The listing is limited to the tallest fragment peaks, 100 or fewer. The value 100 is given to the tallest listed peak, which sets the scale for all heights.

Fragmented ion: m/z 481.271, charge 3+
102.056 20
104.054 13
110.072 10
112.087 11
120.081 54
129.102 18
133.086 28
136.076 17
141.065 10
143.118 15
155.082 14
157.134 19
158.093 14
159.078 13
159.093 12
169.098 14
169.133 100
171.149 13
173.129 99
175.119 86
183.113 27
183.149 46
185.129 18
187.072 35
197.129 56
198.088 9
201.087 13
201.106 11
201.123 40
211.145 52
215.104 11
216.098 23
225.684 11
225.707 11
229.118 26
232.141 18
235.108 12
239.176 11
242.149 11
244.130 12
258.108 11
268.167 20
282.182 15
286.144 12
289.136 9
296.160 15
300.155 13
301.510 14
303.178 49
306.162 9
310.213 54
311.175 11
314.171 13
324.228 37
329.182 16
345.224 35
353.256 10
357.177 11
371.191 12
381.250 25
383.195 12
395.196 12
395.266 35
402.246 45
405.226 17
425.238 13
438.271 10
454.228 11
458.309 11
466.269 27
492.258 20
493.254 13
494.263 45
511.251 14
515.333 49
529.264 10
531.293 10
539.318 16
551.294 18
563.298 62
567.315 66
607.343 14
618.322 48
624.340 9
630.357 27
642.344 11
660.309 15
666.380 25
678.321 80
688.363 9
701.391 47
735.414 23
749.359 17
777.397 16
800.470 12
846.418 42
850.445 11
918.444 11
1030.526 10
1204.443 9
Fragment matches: 175.12 [y1], 345.22 [y3], 458.31 [y4], 515.33 [y5], 630.36 [y6], 701.39 [y7], 800.47 [y8], 201.09 [b2], 314.17 [b3], 529.26 [b5], 642.34 [b6], 158.09 [y1-NH3], 296.16 [b3-H2O], 383.20 [b4-H2O], 511.25 [b5-H2O], 624.34 [b6-H2O], 102.06 [a1], 112.09 [immonium R-NH3]
Possible peptides:
1) EALSQLVADGLAVR 0.90
Chemical formula: C62H108N18O21; Calculated mass: 1440.7936 Da; Share of listed intensity explained: 17%; Backbone bonds with an ion: 10 of 13; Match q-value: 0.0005; Precursor neutral mass: 1440.791 Da

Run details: Sample source (organism): Streptomyces peucetius subsp. caesius. Enzyme used for proteolysis: trypsin. Fragment spectra were generated by HCD and measured on Q Exactive HF.